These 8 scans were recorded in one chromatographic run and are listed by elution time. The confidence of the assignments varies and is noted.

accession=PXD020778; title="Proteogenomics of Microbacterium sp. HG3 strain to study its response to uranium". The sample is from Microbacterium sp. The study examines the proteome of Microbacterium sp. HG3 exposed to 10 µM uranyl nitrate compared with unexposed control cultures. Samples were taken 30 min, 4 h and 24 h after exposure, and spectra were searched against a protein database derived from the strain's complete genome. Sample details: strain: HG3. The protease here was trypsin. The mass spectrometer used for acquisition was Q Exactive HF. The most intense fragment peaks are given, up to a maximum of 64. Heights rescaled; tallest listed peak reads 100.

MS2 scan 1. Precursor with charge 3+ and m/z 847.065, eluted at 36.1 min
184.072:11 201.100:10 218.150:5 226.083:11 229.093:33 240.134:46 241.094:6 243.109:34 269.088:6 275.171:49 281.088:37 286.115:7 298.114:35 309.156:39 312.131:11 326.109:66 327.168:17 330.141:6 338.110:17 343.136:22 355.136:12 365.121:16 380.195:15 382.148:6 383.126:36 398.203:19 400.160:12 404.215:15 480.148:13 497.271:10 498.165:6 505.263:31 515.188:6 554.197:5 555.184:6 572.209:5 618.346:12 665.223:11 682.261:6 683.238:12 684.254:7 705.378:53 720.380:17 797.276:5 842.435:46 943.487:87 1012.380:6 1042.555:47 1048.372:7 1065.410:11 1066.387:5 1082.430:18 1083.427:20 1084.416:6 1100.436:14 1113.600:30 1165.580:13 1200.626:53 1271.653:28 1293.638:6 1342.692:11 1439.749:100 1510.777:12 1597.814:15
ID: GGGGNGN[Deamidated]GQNQSAPAASAVTHSITEGAK
Certainty: fairly high, 95%
Could also be: none found
Chemical formula: C101H163N35O42
Theoretical neutral mass: 2538.1695 Da
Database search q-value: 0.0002
Explained peaks:
  218.150 y2 +AK
  275.171 y3 +G
  404.215 y4 +E
  505.263 y5 +T
  618.346 y6 +I
  705.378 y7 +S
  842.435 y8 +H
  943.487 y9 +T
  1042.555 y10 +V
  1113.600 y11 +A
  1200.626 y12 +S
  1271.653 y13 +A
  1342.692 y14 +A
  1439.749 y15 +P
  720.380 y15++
  1510.777 y16 +A
  1597.814 y17 +S
  229.093 b4
  343.136 b5 +N
  400.160 b6 +G
  515.188 b7 +N[Deamidated]
  572.209 b8 +G
  1100.436 b13
  326.109 b5-NH3
  382.148 b6-H2O
  383.126 b6-NH3
  498.165 b7-NH3
  554.197 b8-H2O
  555.184 b8-NH3
  682.261 b9-H2O
  683.238 b9-NH3
  797.276 b10-NH3
  1012.380 b12-NH3
  1082.430 b13-H2O
  201.100 a4
  240.134 int(APA)
  243.109 int(QN)
  286.115 int(GGGN)
  312.131 int(NQS-H2O)
  327.168 int(SAPA)
  330.141 int(NQS)
  398.203 int(PAASA)
  497.271 int(PAASAV)
  1083.427 b13-H2O isotope

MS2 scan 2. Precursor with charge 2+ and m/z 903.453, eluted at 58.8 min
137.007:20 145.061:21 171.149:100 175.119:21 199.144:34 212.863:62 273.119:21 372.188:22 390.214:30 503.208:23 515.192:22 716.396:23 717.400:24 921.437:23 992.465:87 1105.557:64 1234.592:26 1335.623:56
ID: VVSGQTEIAQ[Deamidated]TATEGWK
Certainty: fairly high, 85%
Could also be: none found
Chemical formula: C78H124N20O29
Theoretical neutral mass: 1804.8843 Da
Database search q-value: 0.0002
Explained peaks:
  390.214 y3 +GWK
  921.437 y8
  992.465 y9 +A
  1105.557 y10 +I
  1234.592 y11 +E
  1335.623 y12 +T
  199.144 b2 +VV
  171.149 a2
  145.061 int(SG)
  273.119 int(SGQ)
  372.188 int(VSGQ)

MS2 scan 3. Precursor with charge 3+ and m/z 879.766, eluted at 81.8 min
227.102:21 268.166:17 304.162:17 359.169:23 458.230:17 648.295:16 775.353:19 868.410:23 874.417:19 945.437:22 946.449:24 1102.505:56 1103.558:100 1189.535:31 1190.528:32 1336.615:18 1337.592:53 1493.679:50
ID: M[Oxidation]RGEVDAVAVVGVFSPIDESQEER with an M+2 precursor
Certainty: fairly high, 90%
Could also be: none found
Chemical formula: C111H179N31O41S
Theoretical neutral mass: 2634.2595 Da
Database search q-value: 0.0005
Explained peaks:
  304.162 y2 +ER
  648.295 y5 +SQE
  1102.505 y9
  1189.535 y10 +S
  1336.615 y11 +F
  775.353 b7
  874.417 b8 +V
  945.437 b9 +A
  946.449 b9 isotope

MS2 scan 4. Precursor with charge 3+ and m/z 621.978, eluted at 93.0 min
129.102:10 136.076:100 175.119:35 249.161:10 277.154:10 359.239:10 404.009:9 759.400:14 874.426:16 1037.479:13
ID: VGADDAAILYDGDLDALR with an M+1 precursor
Certainty: fairly high, 90%
Could also be: none found
Chemical formula: C80H127N21O30
Theoretical neutral mass: 1861.9058 Da
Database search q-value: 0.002
Explained peaks:
  175.119 y1 +R
  359.239 y3 +AL
  759.400 y7
  874.426 y8 +D
  129.102 a2
  249.161 int(LY-CO)
  277.154 int(LY)
  136.076 imm. Y

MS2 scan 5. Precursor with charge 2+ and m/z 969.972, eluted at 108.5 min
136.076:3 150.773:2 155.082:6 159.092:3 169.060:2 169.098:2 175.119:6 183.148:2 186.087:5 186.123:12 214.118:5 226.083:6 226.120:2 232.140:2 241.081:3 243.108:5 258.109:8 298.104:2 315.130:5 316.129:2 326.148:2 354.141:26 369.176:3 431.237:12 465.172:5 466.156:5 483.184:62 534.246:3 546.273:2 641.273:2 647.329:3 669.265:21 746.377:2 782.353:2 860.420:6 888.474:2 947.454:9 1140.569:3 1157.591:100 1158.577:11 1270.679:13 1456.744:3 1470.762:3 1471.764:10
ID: ANGQ[Ammonia-loss]EWLPLSNLSDAQGR
Certainty: low, 60%
Could also be: AN[Ammonia-loss]GQEWLPLSNLSDAQGR (very low, 15%)
Explained peaks for the leading candidate:
  175.119 y1 +R
  232.140 y2 +G
  431.237 y4 +AQ
  746.377 y7 +LSD
  860.420 y8 +N
  947.454 y9 +S
  1157.591 y11 +PL
  1270.679 y12 +L
  1456.744 y13 +W
  186.087 b2 +AN
  243.108 b3 +G
  354.141 b4 +Q[Ammonia-loss]
  483.184 b5 +E
  669.265 b6 +W
  782.353 b7 +L
  1140.569 y11-NH3
  169.060 b2-NH3
  226.083 b3-NH3
  465.172 b5-H2O
  466.156 b5-NH3
  326.148 a4
  241.081 int(Q[Ammonia-loss]E)
  298.104 int(GQ[Ammonia-loss]E)
  315.130 int(DAQ)
  316.129 int(EW)
  159.092 imm. W

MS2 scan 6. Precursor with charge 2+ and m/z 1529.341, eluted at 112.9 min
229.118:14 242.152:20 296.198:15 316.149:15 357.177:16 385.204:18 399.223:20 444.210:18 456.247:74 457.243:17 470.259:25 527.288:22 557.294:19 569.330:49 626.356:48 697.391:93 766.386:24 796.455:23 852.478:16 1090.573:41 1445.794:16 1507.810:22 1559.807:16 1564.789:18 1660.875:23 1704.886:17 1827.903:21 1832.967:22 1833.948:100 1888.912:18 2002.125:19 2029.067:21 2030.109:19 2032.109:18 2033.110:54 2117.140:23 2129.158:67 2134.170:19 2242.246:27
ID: AVVDAIGAVQTGPGDRPVEPVVLQSIDIVAA with an M+1 precursor
Certainty: medium, 65%
Could also be: AVVDAIGAVQ[Deamidated]TGPGDRPVEPVVLQSIDIVAA (very low, 20%)
Explained peaks for the leading candidate:
  2032.109 y20
  385.204 b4
  456.247 b5 +A
  569.330 b6 +I
  626.356 b7 +G
  697.391 b8 +A
  796.455 b9 +V
  1507.810 b16
  1832.967 b19 +PVE
  2029.067 b21 +PV
  242.152 y3-H2O
  470.259 y5-H2O
  296.198 int(PVV)
  316.149 int(SID)
  357.177 int(DAIG)
  399.223 int(VDAI)
  444.210 int(QSID)
  2033.110 y20 isotope

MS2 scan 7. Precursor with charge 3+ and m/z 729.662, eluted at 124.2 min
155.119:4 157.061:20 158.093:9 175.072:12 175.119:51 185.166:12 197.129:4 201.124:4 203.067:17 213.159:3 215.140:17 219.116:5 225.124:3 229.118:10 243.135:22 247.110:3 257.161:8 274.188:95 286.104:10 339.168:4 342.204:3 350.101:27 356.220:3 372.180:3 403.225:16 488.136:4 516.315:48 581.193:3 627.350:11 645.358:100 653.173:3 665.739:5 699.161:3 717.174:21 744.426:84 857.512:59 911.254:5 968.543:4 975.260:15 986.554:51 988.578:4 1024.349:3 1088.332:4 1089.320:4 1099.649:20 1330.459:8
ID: SDM[Oxidation]VDDEEILELVELEVR and a calcium ion in place of two protons (+37.947 Da), position not fixed by the fragments
Certainty: fairly high, 90%
Could also be: none found
Explained peaks:
  175.119 y1 +R
  274.188 y2 +V
  403.225 y3 +E
  516.315 y4 +L
  645.358 y5 +E
  744.426 y6 +V
  857.512 y7 +L
  986.554 y8 +E
  1099.649 y9 +L
  203.067 b2 +SD
  350.101 b3 +M[Oxidation]
  717.174 b6 +VD[Cation:Ca]D
  975.260 b8 +EE
  1088.332 b9 +I
  1330.459 b11 +LE
  158.093 y1-NH3
  257.161 y2-NH3
  627.350 y5-H2O
  968.543 y8-H2O
  286.104 b3-CH4SO
  653.173 b6-CH4SO
  699.161 b6-H2O
  911.254 b8-CH4SO
  1024.349 b9-CH4SO
  175.072 a2
  185.166 int(LV-CO)
  201.124 int(VE-CO)
  213.159 int(LV)
  215.140 int(EI-CO)
  219.116 int(M[Oxidation]V-CO)
  225.124 int(EI-H2O)
  229.118 int(VE)
  243.135 int(EI)
  247.110 int(M[Oxidation]V)
  342.204 int(ELV)
  356.220 int(EIL)
  372.180 int(EEI)

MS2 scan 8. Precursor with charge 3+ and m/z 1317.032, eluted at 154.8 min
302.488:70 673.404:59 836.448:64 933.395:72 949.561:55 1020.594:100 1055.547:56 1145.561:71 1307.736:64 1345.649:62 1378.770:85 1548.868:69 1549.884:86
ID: LVSETC[Carbamidomethyl]DQIVSIPISAATESLNAGIATSVALYQVASLR with an M+1 precursor
Certainty: fairly high, 85%
Could also be: none found
Chemical formula: C171H287N45O59S
Theoretical neutral mass: 3947.0561 Da
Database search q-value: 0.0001
Explained peaks:
  673.404 y6
  836.448 y7 +Y
  949.561 y8 +L
  1020.594 y9 +A
  1307.736 y12 +TSV
  1378.770 y13 +A
  1548.868 y15 +GI
  933.395 b8
  1145.561 b10 +IV
  1345.649 b12 +SI
  1549.884 y15 isotope